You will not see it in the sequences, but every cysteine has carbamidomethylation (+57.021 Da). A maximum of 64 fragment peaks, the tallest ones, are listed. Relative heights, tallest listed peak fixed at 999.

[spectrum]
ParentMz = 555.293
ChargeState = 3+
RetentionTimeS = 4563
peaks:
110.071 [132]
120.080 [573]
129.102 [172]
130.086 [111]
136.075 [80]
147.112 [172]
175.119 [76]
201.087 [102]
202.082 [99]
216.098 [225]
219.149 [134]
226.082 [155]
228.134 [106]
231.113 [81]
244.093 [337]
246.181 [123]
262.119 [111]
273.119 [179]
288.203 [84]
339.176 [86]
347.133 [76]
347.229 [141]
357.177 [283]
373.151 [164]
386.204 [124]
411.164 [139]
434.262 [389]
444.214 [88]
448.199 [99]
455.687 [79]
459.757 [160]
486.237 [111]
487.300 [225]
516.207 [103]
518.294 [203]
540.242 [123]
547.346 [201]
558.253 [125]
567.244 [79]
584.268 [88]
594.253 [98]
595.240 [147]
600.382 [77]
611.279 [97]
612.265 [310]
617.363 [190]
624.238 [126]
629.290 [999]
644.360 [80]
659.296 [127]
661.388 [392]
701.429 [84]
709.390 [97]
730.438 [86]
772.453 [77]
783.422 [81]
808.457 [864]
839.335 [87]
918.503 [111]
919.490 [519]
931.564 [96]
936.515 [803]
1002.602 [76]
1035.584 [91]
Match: NEISNAVQFNLSTVK (99%)
Mods: none
Elemental formula: C72H118N20O25
Monoisotopic mass: 1662.8577 Da
Bonds covered: 13 of 14
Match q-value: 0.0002
Taxon: Pisum sativum
Order not fixed by the main ion series: N1-E2
Peak identities: imm. F (120.080); y1-18 (129.102); y1-17 (130.086); y1 (147.112); int SN (202.082); a2 (216.098); b2-18 (226.082); int VQ (228.134); b2 (244.093); y2 (246.181); int FN (262.119); int SNA (273.119); y3 (347.229); b3 (357.177); int ISNA (386.204); y4 (434.262); b4 (444.214); y8-18(2+) (459.757); y9(2+) (518.294); b5-18 (540.242); y5 (547.346); b5 (558.253); b6-18 (611.279); b6-17 (612.265); b6 (629.290); y6-17 (644.360); y6 (661.388); y7 (808.457); y8-18 (918.503); y8-17 (919.490); y8 (936.515); y9 (1035.584)

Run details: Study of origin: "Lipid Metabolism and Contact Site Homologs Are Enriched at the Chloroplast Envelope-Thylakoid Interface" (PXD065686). Material from Lathyrus oleraceus was analysed. Conditions of this sample: material: chloroplast membrane fraction; extract: sucrose gradient membrane fraction, in-gel tryptic digest. The digesting enzyme was trypsin. Instrument used: Orbitrap Eclipse.